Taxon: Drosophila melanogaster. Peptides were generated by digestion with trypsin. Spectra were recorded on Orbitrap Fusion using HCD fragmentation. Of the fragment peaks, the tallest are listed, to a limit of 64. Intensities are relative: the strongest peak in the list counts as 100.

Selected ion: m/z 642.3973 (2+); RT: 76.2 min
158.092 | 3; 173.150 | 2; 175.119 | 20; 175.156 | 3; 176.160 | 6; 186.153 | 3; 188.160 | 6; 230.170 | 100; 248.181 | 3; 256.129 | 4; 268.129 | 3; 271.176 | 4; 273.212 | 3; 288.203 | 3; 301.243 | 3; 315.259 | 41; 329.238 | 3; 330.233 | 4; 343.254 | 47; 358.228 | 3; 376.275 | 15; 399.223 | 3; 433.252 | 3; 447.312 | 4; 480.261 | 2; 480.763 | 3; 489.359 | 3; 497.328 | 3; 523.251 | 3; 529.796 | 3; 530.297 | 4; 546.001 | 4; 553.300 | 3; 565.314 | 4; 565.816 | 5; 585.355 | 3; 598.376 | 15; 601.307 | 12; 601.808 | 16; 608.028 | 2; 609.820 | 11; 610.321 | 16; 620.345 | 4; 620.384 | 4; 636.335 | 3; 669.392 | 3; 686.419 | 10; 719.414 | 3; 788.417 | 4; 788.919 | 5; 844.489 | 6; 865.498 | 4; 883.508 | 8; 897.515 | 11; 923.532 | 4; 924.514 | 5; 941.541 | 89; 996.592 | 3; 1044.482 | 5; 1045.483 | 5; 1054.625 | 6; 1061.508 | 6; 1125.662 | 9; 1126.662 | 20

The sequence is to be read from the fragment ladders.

The precursor at m/z 642.3973 with charge 2+ has a neutral mass of 1282.780 Da.

The y series is read from the C-terminus and starts from water plus a proton (19.018):
y1 175.119: +156.101 = R
y2 288.203: +113.084 = L/I
y? 686.419: +398.216 = a gap, left open
y? 844.489: +158.070 = a gap that could be A + S, or G + T
y? 941.541: +97.052 = P
Taking the last y ion from MH+ leaves 342.25 = L/I with the terminal +229.16

b fragments, read from the N-terminus, starting with one proton (1.007):
b1 343.254: +342.247 = L/I with the terminal +229.16
b3 497.328: +154.074 = a gap that could be G + P
b4 598.376: +101.048 = T
b? 883.508: +285.132 = a gap that could be E + R, or V + W
b? 996.592: +113.084 = L/I
Difference between MH+ less water and the last b ion: 269.18 = a gap that could be L/I + R

The complement of y 844.489 lies 57.02 from b 497.328: G

Result: [TMT6plex]-LPGT{285.132}LLR, incomplete where a mass is shown. L is written for L/I.

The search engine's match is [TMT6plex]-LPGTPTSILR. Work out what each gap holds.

285.132 Da is PTS, whose residues add up to 285.132.
Peptide mass: 1282.781 Da (calculated).

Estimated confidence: 99%
Peak annotations: {"175.12": "y1", "288.20": "y2", "686.42": "y6", "844.49": "y8", "941.54": "y9", "343.25": "b1", "497.33": "b3", "598.38": "b4", "883.51": "b7", "996.59": "b8", "158.09": "y1-NH3", "271.18": "y2-NH3", "669.39": "y6-NH3", "923.53": "y9-H2O", "924.51": "y9-NH3", "865.50": "b7-H2O", "315.26": "a1", "256.13": "PGT internal", "399.22": "PTSI internal", "230.17": "cleaved tag"}